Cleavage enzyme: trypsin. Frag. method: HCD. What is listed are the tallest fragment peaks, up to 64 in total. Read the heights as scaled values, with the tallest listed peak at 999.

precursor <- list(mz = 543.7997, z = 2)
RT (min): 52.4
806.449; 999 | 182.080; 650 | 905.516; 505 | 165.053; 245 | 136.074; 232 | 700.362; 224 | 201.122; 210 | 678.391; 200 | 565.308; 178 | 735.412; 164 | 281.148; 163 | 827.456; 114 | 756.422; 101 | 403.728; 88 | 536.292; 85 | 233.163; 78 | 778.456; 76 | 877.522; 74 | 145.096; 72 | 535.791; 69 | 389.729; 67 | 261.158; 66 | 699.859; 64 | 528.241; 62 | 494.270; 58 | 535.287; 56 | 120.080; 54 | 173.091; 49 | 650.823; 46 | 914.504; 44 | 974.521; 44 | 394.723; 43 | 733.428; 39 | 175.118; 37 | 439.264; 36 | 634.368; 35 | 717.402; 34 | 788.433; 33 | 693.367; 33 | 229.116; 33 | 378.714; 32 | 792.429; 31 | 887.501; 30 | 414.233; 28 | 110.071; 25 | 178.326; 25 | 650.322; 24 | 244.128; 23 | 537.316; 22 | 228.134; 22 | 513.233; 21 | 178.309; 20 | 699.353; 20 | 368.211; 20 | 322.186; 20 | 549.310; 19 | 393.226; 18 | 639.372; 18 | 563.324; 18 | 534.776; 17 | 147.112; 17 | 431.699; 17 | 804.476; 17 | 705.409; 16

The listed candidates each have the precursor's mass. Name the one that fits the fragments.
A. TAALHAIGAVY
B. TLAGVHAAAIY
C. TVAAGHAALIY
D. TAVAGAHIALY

A, which is TAALHAIGAVY. Matched b and y ions per candidate: 13 for A, 3 for B, 4 for C and 5 for D.

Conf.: 99%
Peak assignments: 182.08 [y1], 281.15 [y2], 914.50 [y9], 173.09 [b2], 244.13 [b3], 494.27 [b5], 565.31 [b6], 678.39 [b7], 735.41 [b8], 368.21 [b8²⁺], 806.45 [b9], 403.73 [b9²⁺], 905.52 [b10], 717.40 [b8-H2O], 788.43 [b9-H2O], 394.72 [b9-H2O²⁺], 887.50 [b10-H2O], 145.10 [a2], 537.32 [a6], 778.46 [a9], 877.52 [a10], 535.29 [prec-NH3²⁺], 228.13 [internal GAV], 322.19 [internal ALH], 393.23 [internal AALH], 110.07 [immonium H], 136.07 [immonium Y], 535.79 [prec-NH3²⁺ iso1], 536.29 [prec-NH3²⁺ iso2]